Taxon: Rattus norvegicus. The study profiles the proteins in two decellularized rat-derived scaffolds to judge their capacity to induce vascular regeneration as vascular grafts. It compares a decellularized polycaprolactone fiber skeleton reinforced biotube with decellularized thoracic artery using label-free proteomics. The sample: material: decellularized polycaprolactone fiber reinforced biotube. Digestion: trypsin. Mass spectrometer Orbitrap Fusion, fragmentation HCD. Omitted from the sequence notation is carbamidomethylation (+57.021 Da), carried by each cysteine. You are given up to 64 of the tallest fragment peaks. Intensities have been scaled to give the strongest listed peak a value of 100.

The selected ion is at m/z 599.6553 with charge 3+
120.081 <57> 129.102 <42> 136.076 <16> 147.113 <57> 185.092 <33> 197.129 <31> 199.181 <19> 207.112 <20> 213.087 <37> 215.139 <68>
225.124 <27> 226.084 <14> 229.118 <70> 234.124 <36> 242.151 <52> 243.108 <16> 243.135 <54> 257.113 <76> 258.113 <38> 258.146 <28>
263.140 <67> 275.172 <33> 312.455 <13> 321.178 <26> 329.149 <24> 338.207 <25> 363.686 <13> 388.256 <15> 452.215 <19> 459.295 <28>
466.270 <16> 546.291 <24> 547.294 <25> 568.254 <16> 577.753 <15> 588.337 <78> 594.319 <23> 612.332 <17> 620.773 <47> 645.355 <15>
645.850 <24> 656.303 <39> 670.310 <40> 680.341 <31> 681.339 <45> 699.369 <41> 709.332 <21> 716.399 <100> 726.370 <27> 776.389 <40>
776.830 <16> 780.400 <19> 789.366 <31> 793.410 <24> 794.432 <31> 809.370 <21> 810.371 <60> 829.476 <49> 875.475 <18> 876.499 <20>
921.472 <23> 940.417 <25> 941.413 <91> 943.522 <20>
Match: ELLQQNQNLQEALQK
Match confidence: high
Close rivals: none
Mass error: +0.7 ppm
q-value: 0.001
Source protein: Oxidized low-density lipoprotein receptor 1 (Olr1, O70156)
Protein positions: 167-181
Organism: Rattus norvegicus
Residues whose order the peaks leave open: E1-L2, L3-Q5
Matched peaks: 147.113 (y1), 275.172 (y2), 388.256 (y3), 459.295 (y4), 588.337 (y5), 716.399 (y6), 829.476 (y7), 943.522 (y8), 243.135 (b2), 612.332 (b5), 726.370 (b6), 129.102 (y1-H2O), 258.146 (y2-NH3), 699.369 (y6-NH3), 225.124 (b2-H2O), 338.207 (b3-H2O), 466.270 (b4-H2O), 594.319 (b5-H2O), 215.139 (a2), 329.149 (int. QEA)